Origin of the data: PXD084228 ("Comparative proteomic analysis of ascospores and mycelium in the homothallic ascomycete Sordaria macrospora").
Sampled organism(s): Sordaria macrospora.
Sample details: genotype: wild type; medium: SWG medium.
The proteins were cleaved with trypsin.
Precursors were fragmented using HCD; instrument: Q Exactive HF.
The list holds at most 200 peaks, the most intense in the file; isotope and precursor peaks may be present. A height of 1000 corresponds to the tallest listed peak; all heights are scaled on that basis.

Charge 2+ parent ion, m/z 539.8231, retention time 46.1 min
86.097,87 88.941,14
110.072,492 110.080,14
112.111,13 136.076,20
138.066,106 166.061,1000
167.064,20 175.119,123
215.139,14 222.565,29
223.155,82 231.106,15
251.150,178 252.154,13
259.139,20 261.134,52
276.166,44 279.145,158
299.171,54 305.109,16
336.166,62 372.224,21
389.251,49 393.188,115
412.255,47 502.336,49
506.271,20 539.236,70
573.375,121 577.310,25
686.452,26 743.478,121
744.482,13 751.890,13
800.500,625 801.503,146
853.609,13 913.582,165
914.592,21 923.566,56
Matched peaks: 175.119 (y1 +R); 276.166 (y2 +T); 389.251 (y3 +I); 502.336 (y4 +I); 573.375 (y5 +A); 686.452 (y6 +L); 743.478 (y7 +G); 800.500 (y8 +G); 913.582 (y9 +L); 166.061 (b1 +[Formyl]-H); 279.145 (b2 +L); 336.166 (b3 +G); 393.188 (b4 +G); 506.271 (b5 +L); 577.310 (b6 +A); 259.139 (y2-NH3); 372.224 (y3-NH3); 261.134 (b2-H2O); 138.066 (a1); 251.150 (a2); 215.139 (int. IT); 299.171 (int. GGLA); 86.097 (imm(L/I)); 110.072 (imm(H)); 167.064 (b1 13C); 252.154 (a2 13C); 744.482 (y7 13C); 801.503 (y8 13C); 914.592 (y9 13C)
Peptide: [Formyl]-HLGGLAIITR
Est. probability: 90%
Modified residues: formylation on the N-terminus
Monoisotopic mass: 1077.6295 Da
Bond coverage: 9 of 9
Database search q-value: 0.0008
Protein match: Aconitate hydratase, mitochondrial (SMACR_03518, A0A8S9A201)
Residues: 647-656
Precursor neutral mass: 1077.632 Da
Order taken from the database: none